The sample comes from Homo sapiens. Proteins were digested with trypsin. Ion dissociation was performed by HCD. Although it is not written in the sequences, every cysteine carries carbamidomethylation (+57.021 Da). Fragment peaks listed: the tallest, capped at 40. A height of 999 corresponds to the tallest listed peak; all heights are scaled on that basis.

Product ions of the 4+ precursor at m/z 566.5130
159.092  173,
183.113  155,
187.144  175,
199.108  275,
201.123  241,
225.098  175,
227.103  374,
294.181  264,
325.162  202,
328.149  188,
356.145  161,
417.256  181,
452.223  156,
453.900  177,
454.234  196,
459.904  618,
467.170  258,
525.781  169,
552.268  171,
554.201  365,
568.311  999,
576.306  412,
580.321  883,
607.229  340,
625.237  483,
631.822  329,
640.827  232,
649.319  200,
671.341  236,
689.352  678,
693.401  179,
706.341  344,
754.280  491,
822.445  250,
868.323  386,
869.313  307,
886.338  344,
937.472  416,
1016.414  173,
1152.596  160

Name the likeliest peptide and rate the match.
EMSHSAENPETLDEIYNRK
Chance of being right: 0.99

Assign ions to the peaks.
580.32 -> y4; 689.35 -> y11 2+; 459.90 -> y11 3+; 754.28 -> b7-H2O; 625.24 -> b6-H2O; 937.47 -> y7; 576.31 -> y9 2+; 868.32 -> b8-H2O; 227.10 -> PE internal; 554.20 -> b5-H2O; 886.34 -> b8; 631.82 -> y10-H2O 2+; 869.31 -> b8-NH3; 199.11 -> PE-CO internal; 467.17 -> b4-H2O; 822.45 -> y6; 640.83 -> y10 2+; 328.15 -> PET internal; 417.26 -> y3; 693.40 -> y5; 225.10 -> SH internal; 525.78 -> y8 2+

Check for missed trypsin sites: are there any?
1: after R18.